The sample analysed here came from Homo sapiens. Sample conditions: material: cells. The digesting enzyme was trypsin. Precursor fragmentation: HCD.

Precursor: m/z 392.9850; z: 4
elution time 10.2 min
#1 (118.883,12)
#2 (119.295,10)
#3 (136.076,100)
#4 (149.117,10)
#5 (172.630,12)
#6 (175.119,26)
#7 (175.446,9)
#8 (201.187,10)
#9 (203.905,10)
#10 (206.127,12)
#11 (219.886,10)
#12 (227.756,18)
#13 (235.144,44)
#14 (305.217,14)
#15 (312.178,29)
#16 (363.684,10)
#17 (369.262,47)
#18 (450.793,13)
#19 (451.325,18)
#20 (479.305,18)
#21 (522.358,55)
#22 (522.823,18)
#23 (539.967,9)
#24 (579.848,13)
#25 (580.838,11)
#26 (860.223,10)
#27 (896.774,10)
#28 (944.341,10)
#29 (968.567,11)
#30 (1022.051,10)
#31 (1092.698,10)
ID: (+304.21)-K(+304.21)YGSNVHR
Probability correct: 0.99
Runners-up: none in contention
Chemical formula: C57[13C]14H115N17[15N]4O18
Calculated mass: 1567.9080 Da
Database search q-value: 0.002
Protein match: Neurabin-2 (PPP1R9B, Q96SB3)
Protein positions: 49-56
Observed mass: 1567.911 Da
Stretches of unproven order: none
Assigned peaks:
136.076 Y immonium
175.119 y1
206.127 y3(2+)
305.217 tag ion
312.178 y2
369.262 b1(2+)
450.793 b2(2+)
479.305 b3(2+)
522.823 b4(2+)
579.848 b5(2+)